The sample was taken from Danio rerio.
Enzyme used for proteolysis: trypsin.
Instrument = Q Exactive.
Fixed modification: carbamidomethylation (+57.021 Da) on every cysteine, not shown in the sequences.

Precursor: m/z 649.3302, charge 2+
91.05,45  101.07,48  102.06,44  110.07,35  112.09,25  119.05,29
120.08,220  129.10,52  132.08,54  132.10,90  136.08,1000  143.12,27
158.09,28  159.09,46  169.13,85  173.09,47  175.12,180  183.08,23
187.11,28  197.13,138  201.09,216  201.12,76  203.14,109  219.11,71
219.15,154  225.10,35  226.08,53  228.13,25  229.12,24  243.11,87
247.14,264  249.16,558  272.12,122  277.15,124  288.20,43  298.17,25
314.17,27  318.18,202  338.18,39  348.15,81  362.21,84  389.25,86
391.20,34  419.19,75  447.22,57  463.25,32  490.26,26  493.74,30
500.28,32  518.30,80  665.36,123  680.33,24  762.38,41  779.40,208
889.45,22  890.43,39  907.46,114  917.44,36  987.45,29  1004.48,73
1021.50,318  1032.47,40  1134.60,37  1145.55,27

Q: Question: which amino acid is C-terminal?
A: R, arginine.

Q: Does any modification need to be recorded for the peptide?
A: Nope.

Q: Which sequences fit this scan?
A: YLNQNFETLR
Conf.: 0.99
Competing matches: n/a

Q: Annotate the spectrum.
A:
m/z 136.08: immonium Y
m/z 249.16: a2
m/z 1021.50: y8
m/z 120.08: immonium F
m/z 779.40: y6
m/z 175.12: y1
m/z 277.15: b2
m/z 665.36: y5
m/z 907.46: y7
m/z 243.11: int. NQ
m/z 389.25: y3
m/z 1004.48: y8-NH3
m/z 101.07: immonium Q
m/z 102.06: immonium E
m/z 288.20: y2
m/z 762.38: y6-NH3
m/z 890.43: y7-NH3
m/z 391.20: b3
m/z 500.28: y4-H2O
m/z 158.09: y1-NH3
m/z 228.13: int. LN
m/z 112.09: immonium R-NH3
m/z 889.45: y7-H2O

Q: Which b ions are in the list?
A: b2 and b3.